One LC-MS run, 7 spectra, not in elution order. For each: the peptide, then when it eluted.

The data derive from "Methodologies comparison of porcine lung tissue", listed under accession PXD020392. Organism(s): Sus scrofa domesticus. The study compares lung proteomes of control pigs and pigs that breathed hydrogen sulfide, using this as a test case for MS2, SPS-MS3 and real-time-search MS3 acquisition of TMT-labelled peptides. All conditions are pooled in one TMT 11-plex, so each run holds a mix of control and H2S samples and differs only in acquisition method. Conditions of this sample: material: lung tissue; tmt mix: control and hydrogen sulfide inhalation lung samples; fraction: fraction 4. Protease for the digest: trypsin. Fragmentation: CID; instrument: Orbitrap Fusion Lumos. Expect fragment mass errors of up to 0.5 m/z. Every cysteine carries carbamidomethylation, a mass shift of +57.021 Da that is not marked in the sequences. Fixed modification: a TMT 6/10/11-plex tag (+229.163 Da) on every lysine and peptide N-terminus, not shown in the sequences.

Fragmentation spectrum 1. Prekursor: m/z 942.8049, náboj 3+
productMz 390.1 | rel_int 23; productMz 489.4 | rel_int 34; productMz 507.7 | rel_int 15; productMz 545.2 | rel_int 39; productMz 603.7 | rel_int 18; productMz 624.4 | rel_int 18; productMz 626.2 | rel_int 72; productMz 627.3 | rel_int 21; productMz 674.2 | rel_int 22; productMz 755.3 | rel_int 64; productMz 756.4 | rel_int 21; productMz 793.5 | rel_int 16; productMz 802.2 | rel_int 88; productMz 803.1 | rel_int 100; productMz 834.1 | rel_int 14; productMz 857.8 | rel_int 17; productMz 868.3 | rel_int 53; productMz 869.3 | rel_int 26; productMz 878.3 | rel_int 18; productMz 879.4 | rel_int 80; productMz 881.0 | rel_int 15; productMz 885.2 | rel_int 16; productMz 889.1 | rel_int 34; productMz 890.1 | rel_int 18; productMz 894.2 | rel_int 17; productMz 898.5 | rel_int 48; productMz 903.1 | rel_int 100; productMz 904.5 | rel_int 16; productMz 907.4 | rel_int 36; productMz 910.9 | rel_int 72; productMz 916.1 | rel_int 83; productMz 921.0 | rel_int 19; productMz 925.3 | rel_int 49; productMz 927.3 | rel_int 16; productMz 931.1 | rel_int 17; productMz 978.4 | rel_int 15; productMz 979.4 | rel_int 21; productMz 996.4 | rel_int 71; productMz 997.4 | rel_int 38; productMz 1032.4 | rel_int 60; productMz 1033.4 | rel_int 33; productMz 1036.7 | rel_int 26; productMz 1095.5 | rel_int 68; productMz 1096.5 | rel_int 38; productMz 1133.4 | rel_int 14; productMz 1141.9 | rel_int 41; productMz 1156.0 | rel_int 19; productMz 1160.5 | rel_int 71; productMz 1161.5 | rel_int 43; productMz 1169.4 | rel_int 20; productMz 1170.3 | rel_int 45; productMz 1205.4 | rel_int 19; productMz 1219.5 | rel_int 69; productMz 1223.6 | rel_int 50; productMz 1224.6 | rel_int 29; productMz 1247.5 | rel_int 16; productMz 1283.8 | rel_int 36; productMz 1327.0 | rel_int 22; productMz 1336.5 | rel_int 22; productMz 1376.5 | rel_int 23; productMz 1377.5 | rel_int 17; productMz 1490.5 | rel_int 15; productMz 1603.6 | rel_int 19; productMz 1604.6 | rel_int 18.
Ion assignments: 390.1 = y3 +QSR, 626.2 = y5 +HV, 755.3 = y6 +E, 868.3 = y7 +L, 996.4 = y8 +Q, 1095.5 = y9 +V, 1223.6 = y10 +Q, 1336.5 = y11 +L, 834.1 = y14^2 +SEN, 1141.9 = y19^2, 545.2 = b3 +SLD, 674.2 = b4 +E, 1032.4 = b7 +QTE, 1160.5 = b8 +Q, 1247.5 = b9 +S, 624.4 = b9^2, 1376.5 = b10 +E, 1490.5 = b11 +N, 1603.6 = b12 +L, 916.1 = b14^2 +QV, 1036.7 = b16^2 +QL, 1169.4 = b18^2 +EH, 1327.0 = b21^2 +VQS, 978.4 = y8-18, 979.4 = y8-17, 793.5 = b12-18^2, 802.2 = b12^2 or b5, 857.8 = b13-18^2 or b13-17^2, 1219.5 = b19^2 or a9, 627.3 = y5 M+1, 756.4 = y6 M+1, 869.3 = y7 M+1, 997.4 = y8 M+1, 1033.4 = b7 M+1, 1096.5 = y9 M+1, 1161.5 = b8 M+1, 1224.6 = y10 M+1, 1377.5 = b10 M+1, 1604.6 = b12 M+1
Likeliest peptide: SLDEQTEQSENLQVQLEHVQSR, secure
Eluted at 51.8 min

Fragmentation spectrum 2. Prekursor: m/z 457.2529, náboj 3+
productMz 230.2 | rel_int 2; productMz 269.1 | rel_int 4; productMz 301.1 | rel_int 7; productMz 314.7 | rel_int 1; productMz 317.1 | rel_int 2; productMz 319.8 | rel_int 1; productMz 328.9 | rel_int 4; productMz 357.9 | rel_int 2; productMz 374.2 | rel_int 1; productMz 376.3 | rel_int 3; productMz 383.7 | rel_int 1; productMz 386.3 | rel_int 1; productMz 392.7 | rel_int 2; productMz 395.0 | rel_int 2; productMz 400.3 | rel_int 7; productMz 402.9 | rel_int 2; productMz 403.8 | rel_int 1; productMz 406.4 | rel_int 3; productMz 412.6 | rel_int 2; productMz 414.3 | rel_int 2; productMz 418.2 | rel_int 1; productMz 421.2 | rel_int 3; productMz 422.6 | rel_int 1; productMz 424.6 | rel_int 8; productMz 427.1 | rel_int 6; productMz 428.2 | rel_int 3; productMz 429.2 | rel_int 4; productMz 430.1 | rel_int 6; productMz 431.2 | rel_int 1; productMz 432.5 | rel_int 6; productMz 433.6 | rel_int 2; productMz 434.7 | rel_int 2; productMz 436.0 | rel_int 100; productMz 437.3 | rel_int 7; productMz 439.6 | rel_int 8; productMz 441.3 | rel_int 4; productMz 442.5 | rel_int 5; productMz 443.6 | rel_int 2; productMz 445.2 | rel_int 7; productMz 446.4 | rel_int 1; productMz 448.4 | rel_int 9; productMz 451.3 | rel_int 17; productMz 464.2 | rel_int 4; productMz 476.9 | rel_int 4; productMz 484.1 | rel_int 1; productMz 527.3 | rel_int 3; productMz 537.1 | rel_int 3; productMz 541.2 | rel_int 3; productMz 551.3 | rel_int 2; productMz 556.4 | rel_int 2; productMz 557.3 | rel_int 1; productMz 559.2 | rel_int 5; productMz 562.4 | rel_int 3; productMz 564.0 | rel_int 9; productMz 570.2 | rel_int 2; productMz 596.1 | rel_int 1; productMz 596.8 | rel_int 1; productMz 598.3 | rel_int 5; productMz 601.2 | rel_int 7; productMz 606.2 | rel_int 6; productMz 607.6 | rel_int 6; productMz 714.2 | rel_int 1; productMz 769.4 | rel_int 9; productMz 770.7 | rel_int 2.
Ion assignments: 317.1 = y3 +AAR, 464.2 = y4 +M[Oxidation], 601.2 = y5 +H, 559.2 = b3 +VET, 769.4 = b5 +PL, 527.3 = b7^2 +HM[Oxidation], 598.3 = b9^2 +AA, 448.4 = y8-17^2, 451.3 = precursor-18^3
Likeliest peptide: VETPLHM[Oxidation]AAR, secure
Eluted at 25.5 min

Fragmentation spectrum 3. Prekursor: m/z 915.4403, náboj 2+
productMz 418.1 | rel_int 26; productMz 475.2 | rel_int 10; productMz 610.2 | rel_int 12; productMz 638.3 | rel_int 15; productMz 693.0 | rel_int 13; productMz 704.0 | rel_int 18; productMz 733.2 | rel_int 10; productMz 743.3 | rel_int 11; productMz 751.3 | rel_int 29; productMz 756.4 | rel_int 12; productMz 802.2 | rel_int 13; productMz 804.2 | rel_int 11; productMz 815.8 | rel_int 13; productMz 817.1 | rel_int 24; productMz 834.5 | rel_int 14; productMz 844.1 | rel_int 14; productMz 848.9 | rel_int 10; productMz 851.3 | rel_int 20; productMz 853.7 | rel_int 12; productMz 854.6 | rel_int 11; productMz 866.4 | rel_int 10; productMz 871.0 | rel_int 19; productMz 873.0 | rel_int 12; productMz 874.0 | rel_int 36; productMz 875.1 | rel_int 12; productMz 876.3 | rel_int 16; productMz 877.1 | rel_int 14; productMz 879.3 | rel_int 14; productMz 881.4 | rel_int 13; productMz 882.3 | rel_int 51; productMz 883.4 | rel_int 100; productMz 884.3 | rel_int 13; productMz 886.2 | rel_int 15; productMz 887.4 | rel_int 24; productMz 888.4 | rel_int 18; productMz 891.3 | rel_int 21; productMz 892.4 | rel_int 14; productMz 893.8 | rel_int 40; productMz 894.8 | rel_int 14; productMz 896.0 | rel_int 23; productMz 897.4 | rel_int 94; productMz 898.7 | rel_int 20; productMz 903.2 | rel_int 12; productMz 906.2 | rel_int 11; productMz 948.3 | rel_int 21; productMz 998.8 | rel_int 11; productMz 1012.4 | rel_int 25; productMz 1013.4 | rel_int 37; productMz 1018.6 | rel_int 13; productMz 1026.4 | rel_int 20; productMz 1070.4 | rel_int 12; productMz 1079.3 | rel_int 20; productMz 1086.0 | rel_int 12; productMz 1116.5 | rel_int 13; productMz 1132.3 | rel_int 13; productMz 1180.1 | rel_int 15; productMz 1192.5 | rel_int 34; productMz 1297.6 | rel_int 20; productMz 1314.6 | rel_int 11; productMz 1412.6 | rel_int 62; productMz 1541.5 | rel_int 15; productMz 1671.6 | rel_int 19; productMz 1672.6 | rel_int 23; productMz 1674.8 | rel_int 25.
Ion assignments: 418.1 = y3 +ENR, 948.3 = y8, 1079.3 = y9 +M, 1192.5 = y10 +L, 475.2 = b3 +GTS, 638.3 = b4 +Y, 751.3 = b5 +L, 882.3 = b6 +M, 1013.4 = b7 +M, 1070.4 = b8 +G, 1297.6 = b10 +QV, 1412.6 = b11 +D, 1541.5 = b12 +E, 743.3 = y6-17, 610.2 = a4
Likeliest peptide: GTSYLMMGQVDENR, secure
Eluted at 53.3 min

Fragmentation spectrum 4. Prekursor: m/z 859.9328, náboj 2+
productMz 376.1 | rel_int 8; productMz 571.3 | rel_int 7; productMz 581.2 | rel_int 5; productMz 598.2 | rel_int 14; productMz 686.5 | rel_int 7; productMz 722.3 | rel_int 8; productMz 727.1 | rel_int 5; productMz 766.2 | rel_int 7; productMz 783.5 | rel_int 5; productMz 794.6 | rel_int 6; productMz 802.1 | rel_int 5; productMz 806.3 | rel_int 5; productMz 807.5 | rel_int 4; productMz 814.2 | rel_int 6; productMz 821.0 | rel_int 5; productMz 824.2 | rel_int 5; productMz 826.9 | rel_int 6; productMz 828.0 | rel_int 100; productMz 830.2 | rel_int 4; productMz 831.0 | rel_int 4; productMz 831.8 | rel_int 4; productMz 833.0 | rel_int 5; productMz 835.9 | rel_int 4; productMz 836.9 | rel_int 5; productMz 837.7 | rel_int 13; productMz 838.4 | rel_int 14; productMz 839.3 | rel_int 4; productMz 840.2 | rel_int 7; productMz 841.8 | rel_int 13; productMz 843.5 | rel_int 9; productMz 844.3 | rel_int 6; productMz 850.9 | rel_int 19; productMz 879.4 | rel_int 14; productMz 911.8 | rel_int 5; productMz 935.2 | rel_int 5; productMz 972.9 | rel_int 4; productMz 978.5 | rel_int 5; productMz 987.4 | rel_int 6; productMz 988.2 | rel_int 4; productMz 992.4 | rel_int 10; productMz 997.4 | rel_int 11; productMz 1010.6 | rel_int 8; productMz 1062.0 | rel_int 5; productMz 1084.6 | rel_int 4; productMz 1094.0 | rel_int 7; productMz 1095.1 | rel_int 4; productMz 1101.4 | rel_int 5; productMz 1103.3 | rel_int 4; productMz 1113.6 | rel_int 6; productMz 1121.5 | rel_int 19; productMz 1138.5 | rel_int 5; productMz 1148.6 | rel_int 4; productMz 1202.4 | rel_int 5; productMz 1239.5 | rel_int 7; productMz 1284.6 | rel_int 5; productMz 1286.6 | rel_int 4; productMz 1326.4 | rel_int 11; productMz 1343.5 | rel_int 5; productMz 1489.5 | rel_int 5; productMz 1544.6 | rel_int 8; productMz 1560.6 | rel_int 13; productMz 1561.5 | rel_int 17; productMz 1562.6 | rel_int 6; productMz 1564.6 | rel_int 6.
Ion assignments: 598.2 = y4, 727.1 = y5 +E, 840.2 = y6 +L, 1138.5 = y9 +QGL, 1239.5 = y10 +T, 1326.4 = y11 +S, 581.2 = b3 +YST, 766.2 = b5 +QG, 879.4 = b6 +L, 992.4 = b7 +L, 1121.5 = b8 +E, 1284.6 = b9 +Y, 1544.6 = b11 +ME, 850.9 = precursor-18^2
Likeliest peptide: YSTQGLLEYMER, secure
Eluted at 69.8 min

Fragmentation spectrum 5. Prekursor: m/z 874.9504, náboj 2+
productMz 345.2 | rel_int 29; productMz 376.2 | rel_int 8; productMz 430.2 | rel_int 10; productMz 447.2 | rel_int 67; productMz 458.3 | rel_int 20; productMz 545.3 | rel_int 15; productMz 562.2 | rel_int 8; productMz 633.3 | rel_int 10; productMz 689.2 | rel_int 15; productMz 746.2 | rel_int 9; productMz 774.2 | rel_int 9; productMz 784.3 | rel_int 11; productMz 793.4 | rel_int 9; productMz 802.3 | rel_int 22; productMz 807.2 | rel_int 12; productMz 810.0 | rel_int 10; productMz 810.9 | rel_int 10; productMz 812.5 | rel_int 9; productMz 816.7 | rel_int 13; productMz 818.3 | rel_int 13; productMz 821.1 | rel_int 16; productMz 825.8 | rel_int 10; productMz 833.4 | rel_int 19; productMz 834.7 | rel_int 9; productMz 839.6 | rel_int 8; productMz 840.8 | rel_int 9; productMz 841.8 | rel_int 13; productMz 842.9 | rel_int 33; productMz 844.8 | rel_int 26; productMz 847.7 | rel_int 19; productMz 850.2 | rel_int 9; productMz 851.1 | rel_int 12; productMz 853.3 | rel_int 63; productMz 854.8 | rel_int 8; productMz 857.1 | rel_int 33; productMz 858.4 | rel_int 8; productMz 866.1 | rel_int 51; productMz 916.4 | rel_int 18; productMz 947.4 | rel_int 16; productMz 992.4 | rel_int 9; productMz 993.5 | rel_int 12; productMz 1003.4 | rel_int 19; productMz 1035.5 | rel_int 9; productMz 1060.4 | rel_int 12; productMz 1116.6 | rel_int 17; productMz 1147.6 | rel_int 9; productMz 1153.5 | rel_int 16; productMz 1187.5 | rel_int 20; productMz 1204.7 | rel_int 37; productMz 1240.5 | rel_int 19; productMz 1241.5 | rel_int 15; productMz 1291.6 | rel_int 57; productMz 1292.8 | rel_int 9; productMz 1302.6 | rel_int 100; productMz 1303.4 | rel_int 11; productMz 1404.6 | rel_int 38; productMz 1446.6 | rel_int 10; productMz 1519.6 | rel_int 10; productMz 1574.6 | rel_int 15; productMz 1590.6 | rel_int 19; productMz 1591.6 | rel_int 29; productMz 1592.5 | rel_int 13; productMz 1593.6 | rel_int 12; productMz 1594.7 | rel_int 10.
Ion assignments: 447.2 = y4, 562.2 = y5 +D, 633.3 = y6 +A, 746.2 = y7 +L, 833.4 = y8 +S, 947.4 = y9 +N, 1060.4 = y10 +L, 1147.6 = y11 +S, 1204.7 = y12 +G, 1291.6 = y13 +S, 1404.6 = y14 +I, 345.2 = b1 +D, 458.3 = b2 +I, 545.3 = b3 +S, 689.2 = b5 +GS, 802.3 = b6 +L, 916.4 = b7 +N, 1003.4 = b8 +S, 1116.6 = b9 +L, 1302.6 = b11 +AD, 784.3 = b6-18, 430.2 = y4-17 or a2, 1187.5 = y12-17 or b10, 866.1 = precursor-18^2, 1292.8 = y13 M+1, 1303.4 = b11 M+1
Likeliest peptide: DISGSLNSLADSNAR, secure
Eluted at 52.2 min

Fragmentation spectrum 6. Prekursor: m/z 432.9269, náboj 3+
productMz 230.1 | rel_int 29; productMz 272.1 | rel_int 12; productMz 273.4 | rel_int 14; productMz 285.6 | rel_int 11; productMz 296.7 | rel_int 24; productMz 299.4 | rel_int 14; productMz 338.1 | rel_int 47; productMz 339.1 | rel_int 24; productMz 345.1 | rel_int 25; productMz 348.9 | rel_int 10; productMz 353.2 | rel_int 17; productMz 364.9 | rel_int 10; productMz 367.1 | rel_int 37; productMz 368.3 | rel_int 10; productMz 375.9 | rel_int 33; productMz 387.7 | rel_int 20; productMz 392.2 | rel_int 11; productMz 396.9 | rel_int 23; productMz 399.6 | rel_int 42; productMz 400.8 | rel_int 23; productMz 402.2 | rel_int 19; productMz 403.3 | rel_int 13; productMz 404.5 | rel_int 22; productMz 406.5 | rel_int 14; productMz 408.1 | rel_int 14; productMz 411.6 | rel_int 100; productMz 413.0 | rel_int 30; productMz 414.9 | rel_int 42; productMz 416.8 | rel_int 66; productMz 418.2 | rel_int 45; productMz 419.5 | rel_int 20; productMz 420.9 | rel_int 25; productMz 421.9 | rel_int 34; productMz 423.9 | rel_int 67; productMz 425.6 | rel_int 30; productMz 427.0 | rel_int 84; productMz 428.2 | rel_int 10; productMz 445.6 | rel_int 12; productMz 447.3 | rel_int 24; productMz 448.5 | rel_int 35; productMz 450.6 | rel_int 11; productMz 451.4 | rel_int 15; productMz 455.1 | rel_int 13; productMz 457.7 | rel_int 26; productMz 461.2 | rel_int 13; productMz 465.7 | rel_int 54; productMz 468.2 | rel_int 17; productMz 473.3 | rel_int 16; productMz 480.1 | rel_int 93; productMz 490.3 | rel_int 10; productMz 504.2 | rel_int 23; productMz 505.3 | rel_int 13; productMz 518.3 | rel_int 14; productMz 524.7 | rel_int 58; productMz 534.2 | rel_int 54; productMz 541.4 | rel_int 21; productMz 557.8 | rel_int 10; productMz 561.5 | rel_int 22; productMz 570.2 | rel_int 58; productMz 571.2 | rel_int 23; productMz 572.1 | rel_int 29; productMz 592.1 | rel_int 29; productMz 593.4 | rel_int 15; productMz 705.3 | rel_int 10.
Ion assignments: 375.9 = y1 +K, 465.7 = y6^2, 367.1 = b1 +H, 461.2 = b6^2, 296.7 = b3^2 or y3^2, 353.2 = y4^2 or b4^2, 592.1 = y3 or b3, 705.3 = y4 or b4, 427.0 = precursor-18^3, 368.3 = b1 M+1
Likeliest peptide: HPQLSEK, probable
Eluted at 21.6 min

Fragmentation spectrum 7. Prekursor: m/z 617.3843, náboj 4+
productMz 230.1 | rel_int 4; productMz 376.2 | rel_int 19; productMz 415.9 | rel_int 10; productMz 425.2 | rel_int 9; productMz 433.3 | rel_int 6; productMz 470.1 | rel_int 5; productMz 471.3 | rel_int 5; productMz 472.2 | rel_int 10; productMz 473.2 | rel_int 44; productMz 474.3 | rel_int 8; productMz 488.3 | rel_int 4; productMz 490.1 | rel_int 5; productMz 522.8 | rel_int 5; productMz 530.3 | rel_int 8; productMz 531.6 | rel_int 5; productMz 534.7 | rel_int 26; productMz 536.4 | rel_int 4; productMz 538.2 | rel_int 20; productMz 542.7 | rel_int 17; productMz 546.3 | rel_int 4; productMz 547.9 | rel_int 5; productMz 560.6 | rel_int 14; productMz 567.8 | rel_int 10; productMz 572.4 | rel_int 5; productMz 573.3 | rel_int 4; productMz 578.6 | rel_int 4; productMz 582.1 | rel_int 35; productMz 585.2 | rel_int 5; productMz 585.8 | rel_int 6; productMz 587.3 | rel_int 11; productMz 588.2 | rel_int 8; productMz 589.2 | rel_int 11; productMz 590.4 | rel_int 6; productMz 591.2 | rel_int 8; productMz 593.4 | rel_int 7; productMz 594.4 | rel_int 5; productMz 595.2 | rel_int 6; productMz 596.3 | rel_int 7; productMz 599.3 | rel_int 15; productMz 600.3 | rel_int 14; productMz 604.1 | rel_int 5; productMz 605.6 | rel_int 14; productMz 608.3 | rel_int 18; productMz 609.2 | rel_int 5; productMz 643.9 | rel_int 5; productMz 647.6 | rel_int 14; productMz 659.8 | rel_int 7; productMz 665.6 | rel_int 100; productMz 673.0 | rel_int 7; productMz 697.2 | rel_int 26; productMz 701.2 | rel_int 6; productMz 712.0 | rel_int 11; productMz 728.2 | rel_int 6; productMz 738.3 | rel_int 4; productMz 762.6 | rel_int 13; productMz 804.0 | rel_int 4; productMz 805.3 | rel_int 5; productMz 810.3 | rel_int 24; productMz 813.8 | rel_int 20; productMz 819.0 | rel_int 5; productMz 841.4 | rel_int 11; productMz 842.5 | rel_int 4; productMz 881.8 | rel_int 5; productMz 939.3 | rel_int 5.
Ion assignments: 376.2 = y1 +K, 473.2 = y2 +P, 415.9 = y3^2 +K, 472.2 = y4^2 +I, 587.3 = y6^2 +ET, 643.9 = y7^2 +L, 813.8 = y10^2 +PEL, 542.7 = y10^3, 728.2 = b4, 841.4 = b5 +L, 534.7 = b7^2 +PE, 647.6 = b9^2 +LL, 712.0 = b10^2 +E, 762.6 = b11^2 +T, 582.1 = b8-18^2 or b3-18, 474.3 = y2 M+1, 842.5 = b5 M+1
Likeliest peptide: LQEQLPELLETIKPK, secure
Eluted at 80.9 min